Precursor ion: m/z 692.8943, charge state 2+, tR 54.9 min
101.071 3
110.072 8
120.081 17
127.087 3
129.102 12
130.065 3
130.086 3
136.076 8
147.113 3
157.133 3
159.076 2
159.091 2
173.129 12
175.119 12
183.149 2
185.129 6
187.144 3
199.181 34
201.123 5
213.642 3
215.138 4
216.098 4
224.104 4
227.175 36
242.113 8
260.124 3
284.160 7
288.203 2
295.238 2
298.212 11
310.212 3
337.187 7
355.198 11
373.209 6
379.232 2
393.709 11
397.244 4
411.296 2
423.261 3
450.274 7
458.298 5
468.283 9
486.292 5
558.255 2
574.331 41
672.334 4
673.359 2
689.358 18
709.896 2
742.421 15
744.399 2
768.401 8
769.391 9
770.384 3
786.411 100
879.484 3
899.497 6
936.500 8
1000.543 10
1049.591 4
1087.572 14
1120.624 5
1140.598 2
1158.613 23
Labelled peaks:
m/z 101.071: immonium Q
m/z 157.133: internal LA-CO
m/z 159.076: internal AS
m/z 175.119: y1+
m/z 185.129: internal LA
m/z 187.144: internal TL-CO
m/z 199.181: a2+
m/z 215.138: internal TL
m/z 227.175: b2+
m/z 242.113: internal AST-H2O
m/z 260.124: internal AST
m/z 288.203: y2+
m/z 298.212: b3+
m/z 373.209: internal LAST
m/z 393.709: y7++
m/z 458.298: a5+
m/z 468.283: b5-H2O+
m/z 486.292: b5+
m/z 574.331: y5+
m/z 672.334: y6-NH3+
m/z 689.358: y6+
m/z 768.401: y7-H2O+
m/z 769.391: y7-NH3+
m/z 786.411: y7+
m/z 899.497: y8+
m/z 1000.543: y9+
m/z 1087.572: y10+
m/z 1140.598: y11-H2O+
m/z 1158.613: y11+
Peptide candidates:
  ILASTLPN(deam)GQTLR (high)
Mods: deamidation on N8
Calculated monoisotopic mass: 1383.7722 Da
Share of listed intensity explained: 68%
Bonds covered: 9 of 12
Protein: Integrin alpha-2 domain-containing protein (DPMN_058602, A0A9D4C2H5)
Protein positions: 320-332
Species: Dreissena polymorpha
Observed mass: 1383.774 Da
Stretches of unproven order: G9-T11

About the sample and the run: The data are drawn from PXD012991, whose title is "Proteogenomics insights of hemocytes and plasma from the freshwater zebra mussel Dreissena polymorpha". organism=Dreissena polymorpha. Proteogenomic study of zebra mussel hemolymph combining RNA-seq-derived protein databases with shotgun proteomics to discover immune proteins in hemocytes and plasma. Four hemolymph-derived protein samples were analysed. Proteins were subjected to digestion with trypsin. The mass spectrometer used for acquisition was Q Exactive.